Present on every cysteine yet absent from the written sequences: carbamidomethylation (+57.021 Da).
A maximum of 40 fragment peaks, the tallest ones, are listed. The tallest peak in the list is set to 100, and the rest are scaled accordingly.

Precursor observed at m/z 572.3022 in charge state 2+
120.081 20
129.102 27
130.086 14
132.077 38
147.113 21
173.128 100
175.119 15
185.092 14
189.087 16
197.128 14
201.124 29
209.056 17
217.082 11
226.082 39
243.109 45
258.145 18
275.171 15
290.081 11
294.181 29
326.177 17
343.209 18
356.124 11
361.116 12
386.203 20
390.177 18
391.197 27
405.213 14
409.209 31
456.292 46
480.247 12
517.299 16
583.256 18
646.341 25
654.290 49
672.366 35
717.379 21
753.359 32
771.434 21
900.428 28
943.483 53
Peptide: SLGDVTDLPAR 0.99
PTMs: none
Chemical formula: C48H82N14O18
Calculated monoisotopic mass: 1142.5932 Da
Intensity explained: 33%
Neutral mass: 1142.590 Da
Peaks accounted for:
120.081 20 ?
129.102 27 ?
130.086 14 ?
132.077 38 ?
147.113 21 ?
173.128 100 a2
175.119 15 y1
185.092 14 ?
189.087 16 ?
197.128 14 ?
201.124 29 b2
209.056 17 ?
217.082 11 ?
226.082 39 ?
243.109 45 ?
258.145 18 b3
275.171 15 ?
290.081 11 ?
294.181 29 ?
326.177 17 ?
343.209 18 y3
356.124 11 ?
361.116 12 ?
386.203 20 ?
390.177 18 ?
391.197 27 ?
405.213 14 ?
409.209 31 ?
456.292 46 y4
480.247 12 ?
517.299 16 ?
583.256 18 ?
646.341 25 ?
654.290 49 ?
672.366 35 y6
717.379 21 ?
753.359 32 ?
771.434 21 y7
900.428 28 ?
943.483 53 y9

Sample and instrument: The sample analysed here came from Mycobacterium tuberculosis TBR27. Conditions of this sample: material: inner membrane domain fraction; medium: Middlebrook 7H9 with OADC. enzyme=trypsin. Source instrument: Q Exactive.